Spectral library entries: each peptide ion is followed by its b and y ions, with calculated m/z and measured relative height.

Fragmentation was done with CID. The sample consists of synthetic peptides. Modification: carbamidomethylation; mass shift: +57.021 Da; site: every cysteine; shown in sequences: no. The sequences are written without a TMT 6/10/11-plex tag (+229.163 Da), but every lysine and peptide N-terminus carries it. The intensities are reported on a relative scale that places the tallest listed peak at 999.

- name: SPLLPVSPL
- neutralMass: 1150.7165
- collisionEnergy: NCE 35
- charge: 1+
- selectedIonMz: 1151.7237
idx | peak_mz | rel. int. | ion
:-: | :-: | :-: | :-:
1 | 512.308 | 80 | y5+
2 | 527.339 | 260 | b3+
3 | 625.392 | 30 | y6+
4 | 640.423 | 999 | b4+
5 | 737.476 | 50 | b5+
6 | 835.529 | 190 | y8+
7 | 836.544 | 360 | b6+
8 | 923.576 | 689 | b7+
9 | 1020.629 | 30 | b8+

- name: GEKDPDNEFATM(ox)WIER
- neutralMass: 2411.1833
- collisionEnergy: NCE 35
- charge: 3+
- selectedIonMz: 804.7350
idx | peak_mz | rel. int. | ion
:-: | :-: | :-: | :-:
1 | 444.763 | 999 | b4++
2 | 550.803 | 259 | b6++
3 | 672.346 | 92 | b8++
4 | 745.880 | 55 | b9++
5 | 773.492 | 111 | b3+
6 | 781.399 | 19 | b10++
7 | 888.519 | 37 | b4+
8 | 905.440 | 19 | b12++
9 | 998.480 | 19 | b13++
10 | 1069.514 | 19 | y8+
11 | 1119.543 | 37 | b15++
12 | 1312.599 | 74 | y10+
13 | 1524.679 | 130 | y12+

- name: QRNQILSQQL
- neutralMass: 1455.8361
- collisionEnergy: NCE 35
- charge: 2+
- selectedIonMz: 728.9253
idx | peak_mz | rel. int. | ion
:-: | :-: | :-: | :-:
1 | 260.160 | 30 | y2+
2 | 358.229 | 20 | b1+
3 | 388.219 | 10 | y3+
4 | 435.261 | 40 | b5++
5 | 475.251 | 20 | y4+
6 | 491.803 | 120 | b6++
7 | 514.330 | 30 | b2+
8 | 535.319 | 80 | b7++
9 | 588.335 | 40 | y5+
10 | 599.349 | 360 | b8++
11 | 628.373 | 70 | b3+
12 | 663.378 | 999 | b9++
13 | 701.419 | 50 | y6+
14 | 756.431 | 70 | b4+
15 | 869.515 | 140 | b5+
16 | 982.600 | 180 | b6+
17 | 1069.632 | 60 | b7+
18 | 1099.622 | 40 | y9+
19 | 1197.690 | 120 | b8+

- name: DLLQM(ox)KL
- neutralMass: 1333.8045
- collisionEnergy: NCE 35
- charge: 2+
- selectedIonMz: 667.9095
idx | peak_mz | rel. int. | ion
:-: | :-: | :-: | :-:
1 | 345.197 | 60 | b1+
2 | 458.281 | 30 | b2+
3 | 489.360 | 20 | y2+
4 | 571.365 | 30 | b3+
5 | 602.362 | 190 | b6++
6 | 636.395 | 999 | y3+
7 | 699.424 | 30 | b4+
8 | 764.454 | 10 | y4+
9 | 846.459 | 20 | b5+
10 | 877.538 | 20 | y5+
11 | 990.622 | 20 | y6+

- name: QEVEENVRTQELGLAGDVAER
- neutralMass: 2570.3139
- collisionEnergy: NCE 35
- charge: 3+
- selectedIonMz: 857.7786
idx | peak_mz | rel. int. | ion
:-: | :-: | :-: | :-:
1 | 358.229 | 50 | b1+
2 | 375.199 | 10 | y3+
3 | 474.267 | 360 | y4+
4 | 487.271 | 100 | b2+
5 | 586.340 | 60 | b3+
6 | 607.322 | 50 | b8++
7 | 646.315 | 40 | y6+
8 | 657.846 | 20 | b9++
9 | 715.382 | 110 | b4+
10 | 717.353 | 70 | y7+
11 | 721.875 | 20 | b10++
12 | 757.900 | 10 | y14++
13 | 786.397 | 190 | b11++
14 | 807.434 | 50 | y15++
15 | 830.437 | 50 | y8+
16 | 842.939 | 110 | b12++
17 | 844.425 | 90 | b5+
18 | 864.455 | 50 | y16++
19 | 871.450 | 60 | b13++
20 | 887.458 | 110 | y9+
21 | 927.992 | 120 | b14++
22 | 928.977 | 200 | y17++
23 | 958.468 | 50 | b6+
24 | 963.510 | 80 | b15++
25 | 992.021 | 30 | b16++
26 | 993.498 | 70 | y18++
27 | 1000.542 | 130 | y10+
28 | 1043.032 | 150 | y19++
29 | 1049.534 | 999 | b17++
30 | 1057.536 | 60 | b7+
31 | 1099.068 | 90 | b18++
32 | 1107.553 | 140 | y20++
33 | 1129.585 | 30 | y11+
34 | 1134.587 | 70 | b19++
35 | 1199.108 | 140 | b20++
36 | 1257.643 | 20 | y12+
37 | 1358.691 | 40 | y13+

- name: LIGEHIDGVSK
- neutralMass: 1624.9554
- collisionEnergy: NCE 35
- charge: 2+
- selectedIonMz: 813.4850
idx | peak_mz | rel. int. | ion
:-: | :-: | :-: | :-:
1 | 343.254 | 902 | b1+
2 | 376.276 | 177 | y1+
3 | 446.776 | 16 | b6++
4 | 456.338 | 145 | b2+
5 | 463.308 | 161 | y2+
6 | 513.360 | 97 | b3+
7 | 532.801 | 32 | b8++
8 | 562.376 | 48 | y3+
9 | 585.819 | 16 | y9++
10 | 619.398 | 999 | y4+
11 | 642.402 | 370 | b4+
12 | 734.425 | 370 | y5+
13 | 779.461 | 322 | b5+
14 | 847.509 | 161 | y6+
15 | 892.545 | 177 | b6+
16 | 984.568 | 258 | y7+
17 | 1007.572 | 854 | b7+
18 | 1064.594 | 48 | b8+
19 | 1113.610 | 32 | y8+
20 | 1163.662 | 97 | b9+
21 | 1170.632 | 193 | y9+
22 | 1250.694 | 32 | b10+
23 | 1283.716 | 97 | y10+

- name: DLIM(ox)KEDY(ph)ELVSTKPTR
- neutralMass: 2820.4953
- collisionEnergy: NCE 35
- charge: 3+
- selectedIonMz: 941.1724
idx | peak_mz | rel. int. | ion
:-: | :-: | :-: | :-:
1 | 345.197 | 90 | b1+
2 | 373.219 | 100 | y3+
3 | 416.266 | 10 | y5++
4 | 458.281 | 50 | b2+
5 | 459.782 | 60 | y6++
6 | 509.316 | 50 | y7++
7 | 565.858 | 80 | y8++
8 | 571.365 | 100 | b3+
9 | 602.854 | 30 | b6++
10 | 630.380 | 20 | y9++
11 | 660.368 | 200 | b7++
12 | 718.401 | 20 | b4+
13 | 730.477 | 70 | y4+
14 | 751.895 | 340 | y10++
15 | 809.408 | 70 | y11++
16 | 831.525 | 70 | y5+
17 | 846.404 | 130 | b9++
18 | 873.929 | 10 | y12++
19 | 902.946 | 999 | b10++
20 | 918.557 | 230 | y6+
21 | 952.480 | 30 | b11++
22 | 995.996 | 10 | b12++
23 | 1017.625 | 90 | y7+
24 | 1052.558 | 80 | y13++
25 | 1075.659 | 20 | b5+
26 | 1126.076 | 70 | y14++
27 | 1130.709 | 60 | y8+
28 | 1182.618 | 30 | y15++
29 | 1204.701 | 20 | b6+
30 | 1225.149 | 100 | b14++
31 | 1239.160 | 90 | y16++
32 | 1259.752 | 20 | y9+
33 | 1273.675 | 10 | b15++
34 | 1319.728 | 90 | b7+
35 | 1324.199 | 70 | b16++
36 | 1502.782 | 100 | y10+
37 | 1617.809 | 20 | y11+